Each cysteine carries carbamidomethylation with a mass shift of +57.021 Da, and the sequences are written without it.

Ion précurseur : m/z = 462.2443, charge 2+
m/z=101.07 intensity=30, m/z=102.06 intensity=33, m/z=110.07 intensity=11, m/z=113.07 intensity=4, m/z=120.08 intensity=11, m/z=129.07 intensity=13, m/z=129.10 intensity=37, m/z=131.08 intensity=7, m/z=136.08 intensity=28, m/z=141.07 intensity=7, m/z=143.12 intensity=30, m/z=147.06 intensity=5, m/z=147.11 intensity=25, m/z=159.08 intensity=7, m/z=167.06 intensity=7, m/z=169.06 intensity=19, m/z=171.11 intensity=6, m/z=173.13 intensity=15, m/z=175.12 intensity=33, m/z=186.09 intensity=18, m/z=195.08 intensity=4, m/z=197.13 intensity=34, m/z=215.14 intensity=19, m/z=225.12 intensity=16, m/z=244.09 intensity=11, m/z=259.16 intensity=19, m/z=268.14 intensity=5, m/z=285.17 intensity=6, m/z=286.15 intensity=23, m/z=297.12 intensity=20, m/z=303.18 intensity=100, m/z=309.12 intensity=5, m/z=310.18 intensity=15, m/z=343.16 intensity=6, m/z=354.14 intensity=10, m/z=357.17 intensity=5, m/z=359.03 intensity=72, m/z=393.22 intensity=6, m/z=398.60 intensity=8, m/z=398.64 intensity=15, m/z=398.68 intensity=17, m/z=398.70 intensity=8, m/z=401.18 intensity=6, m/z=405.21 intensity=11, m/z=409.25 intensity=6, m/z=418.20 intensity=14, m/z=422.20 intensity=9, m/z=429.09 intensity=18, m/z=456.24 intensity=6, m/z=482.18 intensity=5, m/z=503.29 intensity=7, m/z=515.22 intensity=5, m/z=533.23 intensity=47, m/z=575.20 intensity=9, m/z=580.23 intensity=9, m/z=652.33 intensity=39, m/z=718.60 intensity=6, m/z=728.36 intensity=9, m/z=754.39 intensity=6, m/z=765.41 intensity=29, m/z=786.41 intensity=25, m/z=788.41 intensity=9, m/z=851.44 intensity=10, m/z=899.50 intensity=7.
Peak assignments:
y1 147.11
y2 310.18
y3 409.25
y5 652.33
y6 765.41
b2 159.08
y1-H2O 129.10
b2-H2O 141.07
a2 131.08
imm E 102.06
imm Y 136.08
Peptide: ASLNEVYK (prob. 0.99)
PTMs: none | Formula: C41H66N10O14 | Theoretical neutral mass: 922.4760 Da | Share of listed intensity explained: 22% | Cleavages seen: 5 of 7 | Observed mass: 922.474 Da | Stretches of unproven order: A1-S2, N4-E5

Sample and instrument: The sample derives from Schistosoma mansoni. Conditions of this sample: material: esophageal fragment of adult worm; time: adult, 45 days after mouse infection. Digestion was done with trypsin. Tandem mass spectra were obtained on Q Exactive HF.